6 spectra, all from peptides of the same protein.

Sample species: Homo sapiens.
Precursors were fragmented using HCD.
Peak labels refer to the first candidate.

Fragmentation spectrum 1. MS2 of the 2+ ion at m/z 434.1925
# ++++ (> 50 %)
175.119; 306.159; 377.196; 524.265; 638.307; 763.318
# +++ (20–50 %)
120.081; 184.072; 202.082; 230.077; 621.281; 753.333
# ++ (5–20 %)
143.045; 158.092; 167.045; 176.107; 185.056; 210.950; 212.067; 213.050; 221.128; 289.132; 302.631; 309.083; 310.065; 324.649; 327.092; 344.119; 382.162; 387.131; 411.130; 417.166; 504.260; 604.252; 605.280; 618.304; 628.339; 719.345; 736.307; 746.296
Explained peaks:
m/z 120.081: imm. F
m/z 158.092: y1-NH3
m/z 175.119: y1
m/z 202.082: a2
m/z 212.067: b2-H2O
m/z 213.050: b2-NH3
m/z 230.077: b2
m/z 289.132: y2-NH3
m/z 306.159: y2
m/z 327.092: b3-NH3
m/z 344.119: b3
m/z 377.196: y3
m/z 524.265: y4
m/z 621.281: y5-NH3
m/z 638.307: y5
m/z 736.307: y6-NH3
m/z 753.333: y6
Ranked matches:
1. NDNFAMR | 99%

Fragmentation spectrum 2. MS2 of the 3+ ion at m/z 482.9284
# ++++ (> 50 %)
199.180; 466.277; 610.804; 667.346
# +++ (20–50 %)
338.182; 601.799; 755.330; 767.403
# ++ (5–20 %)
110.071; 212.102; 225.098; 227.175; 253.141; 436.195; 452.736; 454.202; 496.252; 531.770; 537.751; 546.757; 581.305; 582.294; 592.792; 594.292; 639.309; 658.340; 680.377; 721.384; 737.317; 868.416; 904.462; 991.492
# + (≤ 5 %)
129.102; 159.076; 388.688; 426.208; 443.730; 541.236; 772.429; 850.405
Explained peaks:
m/z 110.071: imm. H
m/z 129.102: y1-H2O
m/z 159.076: internal-GT
m/z 199.180: a2
m/z 225.098: internal-SH
m/z 227.175: b2
m/z 443.730: y7-H2O 2+
m/z 452.736: y7 2+
m/z 466.277: y3
m/z 496.252: y8 2+
m/z 531.770: y9 2+
m/z 581.305: y4
m/z 582.294: y10 2+
m/z 601.799: y11-H2O 2+
m/z 610.804: y11 2+
m/z 658.340: y12-H2O 2+
m/z 667.346: y12 2+
m/z 680.377: b7
m/z 767.403: b8
m/z 904.462: y7
m/z 991.492: y8
Ranked matches:
1. ILGTASHSVDYRK | 99%

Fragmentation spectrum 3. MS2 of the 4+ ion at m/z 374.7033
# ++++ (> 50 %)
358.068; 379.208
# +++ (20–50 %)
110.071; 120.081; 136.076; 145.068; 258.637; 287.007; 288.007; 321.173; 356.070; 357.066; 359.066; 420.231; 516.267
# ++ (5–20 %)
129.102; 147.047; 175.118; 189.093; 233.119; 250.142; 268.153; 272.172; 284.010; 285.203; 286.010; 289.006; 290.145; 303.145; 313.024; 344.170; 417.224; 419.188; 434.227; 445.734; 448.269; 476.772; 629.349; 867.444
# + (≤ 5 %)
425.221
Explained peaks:
m/z 110.071: imm. H
m/z 120.081: imm. F
m/z 136.076: imm. Y
m/z 175.118: y1
m/z 258.637: y4 2+
m/z 268.153: b4 2+
m/z 285.203: internal-RK
m/z 303.145: b2-NH3
m/z 321.173: y9 3+
m/z 379.208: y3
m/z 417.224: y7 2+
m/z 425.221: b8-H2O 2+
m/z 434.227: b8 2+
m/z 445.734: y8 2+
m/z 448.269: b3
m/z 516.267: y4
m/z 629.349: y5
m/z 867.444: b8
Ranked matches:
1. YRKSAGGFIHGFR | 99%

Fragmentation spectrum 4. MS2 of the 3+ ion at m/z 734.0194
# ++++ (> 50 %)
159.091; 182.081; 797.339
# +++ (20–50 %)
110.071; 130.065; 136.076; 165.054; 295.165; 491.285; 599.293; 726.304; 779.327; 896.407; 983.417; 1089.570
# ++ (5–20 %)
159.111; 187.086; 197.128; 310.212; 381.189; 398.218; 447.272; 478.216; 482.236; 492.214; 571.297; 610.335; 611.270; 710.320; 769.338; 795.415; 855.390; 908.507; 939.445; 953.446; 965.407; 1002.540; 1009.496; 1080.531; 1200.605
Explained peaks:
m/z 110.071: imm. H
m/z 136.076: imm. Y
m/z 159.091: imm. W
m/z 159.111: a2
m/z 182.081: y1
m/z 197.128: internal-PV
m/z 295.165: y2
m/z 310.212: internal-PVI
m/z 381.189: b4
m/z 398.218: internal-FLH
m/z 447.272: internal-LHPV
m/z 482.236: b5
m/z 491.285: y4
m/z 492.214: b9 2+
m/z 726.304: b7
m/z 779.327: b8-H2O
m/z 797.339: b8
m/z 855.390: b15 2+
m/z 953.446: b17 2+
m/z 965.407: b9-H2O
m/z 983.417: b9
m/z 1002.540: y8
m/z 1089.570: y9
m/z 1200.605: y10-NH3
Ranked matches:
1. SVGHTEDAWQSNFLHPVIY | 99%

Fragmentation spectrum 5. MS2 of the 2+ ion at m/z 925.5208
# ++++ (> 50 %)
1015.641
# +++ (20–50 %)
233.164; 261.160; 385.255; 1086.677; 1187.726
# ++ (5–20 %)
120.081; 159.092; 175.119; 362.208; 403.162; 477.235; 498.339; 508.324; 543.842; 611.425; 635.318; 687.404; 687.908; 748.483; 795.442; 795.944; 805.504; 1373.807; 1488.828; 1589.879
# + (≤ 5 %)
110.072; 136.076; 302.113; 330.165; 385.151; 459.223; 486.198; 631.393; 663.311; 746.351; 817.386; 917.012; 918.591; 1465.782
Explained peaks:
m/z 110.072: imm. H
m/z 120.081: imm. F
m/z 159.092: imm. W
m/z 175.119: y1
m/z 233.164: a2
m/z 261.160: b2
m/z 302.113: internal-DW
m/z 330.165: internal-LTD
m/z 362.208: b3
m/z 385.151: internal-TDW-H2O
m/z 385.255: y3
m/z 403.162: internal-TDW
m/z 459.223: b4-H2O
m/z 477.235: b4
m/z 498.339: y4
m/z 508.324: y9 2+
m/z 543.842: y10 2+
m/z 611.425: y5
m/z 631.393: internal-PIGHIL
m/z 635.318: a5
m/z 663.311: b5
m/z 687.404: y12 2+
m/z 687.908: y12 2+ 13C
m/z 746.351: b6-H2O
m/z 748.483: y6
m/z 795.442: y14 2+
m/z 795.944: y14 2+ 13C
m/z 805.504: y7
m/z 817.386: b7-H2O
m/z 917.012: prec-NH3 2+
m/z 918.591: y8
m/z 1015.641: y9
m/z 1086.677: y10
m/z 1187.726: y11
m/z 1373.807: y12
m/z 1465.782: b13
m/z 1488.828: y13
m/z 1589.879: y14
Ranked matches:
1. FLTDWTAPIGHILPLR | 99%

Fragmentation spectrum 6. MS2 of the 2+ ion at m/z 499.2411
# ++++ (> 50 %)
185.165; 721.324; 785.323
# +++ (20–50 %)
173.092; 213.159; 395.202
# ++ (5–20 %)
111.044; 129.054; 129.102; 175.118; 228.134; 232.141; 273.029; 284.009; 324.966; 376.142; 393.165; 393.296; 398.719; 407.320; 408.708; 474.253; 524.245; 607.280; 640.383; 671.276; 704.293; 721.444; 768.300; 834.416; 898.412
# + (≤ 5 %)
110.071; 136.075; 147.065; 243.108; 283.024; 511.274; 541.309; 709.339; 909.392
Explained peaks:
m/z 136.075: imm. Y
m/z 175.118: y1
m/z 185.165: a2
m/z 213.159: b2
m/z 228.134: internal-IN
m/z 232.141: y2
m/z 393.165: y6 2+
m/z 395.202: y3
m/z 524.245: y4
m/z 607.280: y5-CH4SO
m/z 671.276: y5
m/z 721.324: y6-CH4SO
m/z 768.300: y6-NH3
m/z 785.323: y6
m/z 898.412: y7
Ranked matches:
1. VINM(ox)EYGR | 99%

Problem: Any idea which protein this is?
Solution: FAD-dependent oxidoreductase domain-containing protein 2 (FOXRED2, Q8IWF2).

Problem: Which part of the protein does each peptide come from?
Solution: NDNFAMR (323-329), ILGTASHSVDYRK (381-393), YRKSAGGFIHGFR (391-403), VINMEYGR (494-501), SVGHTEDAWQSNFLHPVIY (516-534), FLTDWTAPIGHILPLR (567-582).

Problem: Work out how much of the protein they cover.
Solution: They account for 73 of the protein's 684 residues (11%).